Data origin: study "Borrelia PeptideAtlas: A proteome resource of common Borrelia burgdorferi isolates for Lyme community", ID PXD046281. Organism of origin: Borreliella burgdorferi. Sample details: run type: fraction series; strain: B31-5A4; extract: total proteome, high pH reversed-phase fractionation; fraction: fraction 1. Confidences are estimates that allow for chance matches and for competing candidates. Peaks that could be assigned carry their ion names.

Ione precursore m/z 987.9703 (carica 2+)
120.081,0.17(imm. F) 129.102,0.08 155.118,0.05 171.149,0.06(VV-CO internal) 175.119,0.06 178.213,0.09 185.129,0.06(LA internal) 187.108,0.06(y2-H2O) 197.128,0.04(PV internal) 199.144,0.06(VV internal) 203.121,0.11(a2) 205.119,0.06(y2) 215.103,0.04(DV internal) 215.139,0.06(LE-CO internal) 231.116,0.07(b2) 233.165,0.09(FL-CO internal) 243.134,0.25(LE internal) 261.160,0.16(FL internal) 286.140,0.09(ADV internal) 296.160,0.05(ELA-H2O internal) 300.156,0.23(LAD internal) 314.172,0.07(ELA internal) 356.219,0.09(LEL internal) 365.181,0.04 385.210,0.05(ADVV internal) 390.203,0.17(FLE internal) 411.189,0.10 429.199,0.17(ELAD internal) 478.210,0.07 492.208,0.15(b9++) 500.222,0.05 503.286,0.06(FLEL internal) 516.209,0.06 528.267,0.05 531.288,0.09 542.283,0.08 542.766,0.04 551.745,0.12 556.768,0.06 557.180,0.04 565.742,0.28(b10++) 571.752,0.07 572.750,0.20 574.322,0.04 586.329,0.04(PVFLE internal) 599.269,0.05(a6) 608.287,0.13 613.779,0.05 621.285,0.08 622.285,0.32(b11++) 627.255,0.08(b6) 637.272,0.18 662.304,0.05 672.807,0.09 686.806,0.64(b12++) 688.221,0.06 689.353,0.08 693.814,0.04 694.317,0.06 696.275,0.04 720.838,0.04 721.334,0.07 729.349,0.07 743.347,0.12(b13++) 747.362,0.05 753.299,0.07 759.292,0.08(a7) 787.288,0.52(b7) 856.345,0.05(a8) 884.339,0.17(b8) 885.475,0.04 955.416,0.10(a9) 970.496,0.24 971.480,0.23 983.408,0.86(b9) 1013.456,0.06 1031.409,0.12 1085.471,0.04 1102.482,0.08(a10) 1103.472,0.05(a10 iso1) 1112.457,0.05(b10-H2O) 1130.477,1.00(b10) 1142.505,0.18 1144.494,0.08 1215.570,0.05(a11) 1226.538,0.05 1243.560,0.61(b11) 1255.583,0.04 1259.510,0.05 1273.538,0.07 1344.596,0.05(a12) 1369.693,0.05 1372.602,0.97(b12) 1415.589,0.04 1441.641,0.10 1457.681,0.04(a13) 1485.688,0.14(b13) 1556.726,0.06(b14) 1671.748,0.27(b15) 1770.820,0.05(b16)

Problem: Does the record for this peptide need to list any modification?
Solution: Yes, record carbamidomethylation on C7.

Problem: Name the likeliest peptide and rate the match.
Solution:
#1 VMGSDHC(cam)PVFLELADVVS (probable)

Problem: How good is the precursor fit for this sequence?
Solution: Error in ppm: +1.7 (calculated m/z 987.9686).